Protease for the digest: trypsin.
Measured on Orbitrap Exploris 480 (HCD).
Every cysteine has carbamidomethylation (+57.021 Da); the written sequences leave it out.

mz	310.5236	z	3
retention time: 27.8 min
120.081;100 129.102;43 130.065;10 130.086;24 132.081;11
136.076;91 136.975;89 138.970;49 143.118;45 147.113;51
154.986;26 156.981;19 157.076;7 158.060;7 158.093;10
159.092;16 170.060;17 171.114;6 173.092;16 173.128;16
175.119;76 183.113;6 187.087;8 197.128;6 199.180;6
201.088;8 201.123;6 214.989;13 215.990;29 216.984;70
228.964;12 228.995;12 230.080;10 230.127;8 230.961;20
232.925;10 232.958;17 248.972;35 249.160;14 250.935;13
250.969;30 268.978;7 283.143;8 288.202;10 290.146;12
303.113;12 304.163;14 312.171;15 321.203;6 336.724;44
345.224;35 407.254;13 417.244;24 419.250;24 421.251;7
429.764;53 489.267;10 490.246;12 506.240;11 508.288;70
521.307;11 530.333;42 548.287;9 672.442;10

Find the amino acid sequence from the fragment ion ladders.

The precursor has m/z 310.5236 and charge 3+, which gives a neutral mass of 928.549 Da.

y series from the C-terminal end, starting value H2O + H+ (19.018):
y1 175.119: +156.101 = R
y2 304.163: +129.044 = E
y3 417.244: +113.081 = L/I
y4 530.333: +113.089 = L/I
y5 672.442: +142.109 = K(+14.02)
Gap between the last y ion and the whole peptide (MH+): 257.11 = a gap consistent with A + W, or E + Q

The steps fix [257.11 Da]K(me)LLER, where a mass stands for residues that they leave open. I and L are not distinguished.

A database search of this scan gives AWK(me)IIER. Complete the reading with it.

257.11 Da is AW, whose residues add up to 257.116.
Calculated mass 928.549 Da; observed 928.549 Da.

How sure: 0.90
Explained peaks:
y1	175.12
y2	304.16
y3	417.24
y4	530.33
y5	672.44
y5(2+)	336.72
y6(2+)	429.76
y1-NH3	158.09
y6-NH3(2+)	421.25
a2	230.13
imm(W)	159.09